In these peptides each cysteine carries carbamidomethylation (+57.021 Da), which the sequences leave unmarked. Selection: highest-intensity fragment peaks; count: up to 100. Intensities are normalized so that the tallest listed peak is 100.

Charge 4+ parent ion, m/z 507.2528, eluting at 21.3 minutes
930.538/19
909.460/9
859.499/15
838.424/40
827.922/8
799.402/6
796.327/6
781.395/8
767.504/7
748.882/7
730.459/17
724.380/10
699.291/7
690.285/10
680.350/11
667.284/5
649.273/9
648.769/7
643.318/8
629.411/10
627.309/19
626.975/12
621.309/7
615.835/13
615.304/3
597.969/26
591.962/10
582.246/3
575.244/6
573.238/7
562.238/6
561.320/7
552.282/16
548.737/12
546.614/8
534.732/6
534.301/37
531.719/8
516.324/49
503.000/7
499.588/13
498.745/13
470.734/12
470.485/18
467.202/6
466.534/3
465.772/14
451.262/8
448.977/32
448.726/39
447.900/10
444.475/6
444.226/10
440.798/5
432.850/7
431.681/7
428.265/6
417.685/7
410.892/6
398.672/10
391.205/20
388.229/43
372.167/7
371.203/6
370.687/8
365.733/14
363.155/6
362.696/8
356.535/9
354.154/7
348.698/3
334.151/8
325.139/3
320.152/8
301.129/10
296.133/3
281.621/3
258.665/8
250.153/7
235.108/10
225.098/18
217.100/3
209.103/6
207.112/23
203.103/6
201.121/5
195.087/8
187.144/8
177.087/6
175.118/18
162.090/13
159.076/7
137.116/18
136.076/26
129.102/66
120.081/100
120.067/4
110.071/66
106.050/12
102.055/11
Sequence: FSHGTHEYHAETIKNVR
Chance of being right: 0.99
Modified residues: none
Chemical formula: C89H132N28O27
Backbone bonds with an ion: 15 of 16
Protein match: Pyruvate kinase PKM (PKM, P14618)
Organism: Homo sapiens
Observed mass: 2024.982 Da
Order not shown by the fragments: N15-V16
What each peak is: [(102.055, "imm E"), (110.071, "imm H"), (120.081, "imm F"), (136.076, "imm Y"), (159.076, "internal-GT"), (175.118, "y1"), (195.087, "internal-HG"), (207.112, "a2"), (209.103, "internal-HA"), (217.100, "b2-H2O"), (225.098, "internal-SH"), (235.108, "b2"), (250.153, "y4-NH3++"), (258.665, "y4++"), (296.133, "internal-HGT"), (301.129, "internal-YH"), (334.151, "b6++"), (354.154, "b3-H2O"), (356.535, "y9+++"), (365.733, "y6++"), (371.203, "y3-NH3"), (372.167, "b3"), (388.229, "y3"), (398.672, "b7++"), (410.892, "y10+++"), (432.850, "b11+++"), (448.726, "y15++++"), (448.977, "y15++++ isotope"), (465.772, "y8++"), (466.534, "b12+++"), (470.485, "y16++++"), (470.734, "y16++++ isotope"), (499.588, "y12+++"), (503.000, "parent-NH3++++"), (516.324, "y4"), (534.301, "y9++"), (548.737, "b9++"), (552.282, "y14+++"), (575.244, "b10-H2O++"), (597.969, "y15+++"), (615.835, "y10++"), (626.975, "y16+++"), (627.309, "y16+++ isotope"), (629.411, "y5"), (648.769, "b11++"), (649.273, "b6-H2O"), (667.284, "b6"), (680.350, "y11++"), (690.285, "b12-H2O++"), (699.291, "b12++"), (730.459, "y6"), (748.882, "y12++"), (796.327, "b7"), (799.402, "y13++"), (827.922, "y14++"), (859.499, "y7"), (930.538, "y8")]

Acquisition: Species of origin: Homo sapiens. Conditions of this sample: material: cell lysate; method: SILAC, Q Exactive; silac pair: MCF-10A vs MCF-7. The method of fragmentation was HCD.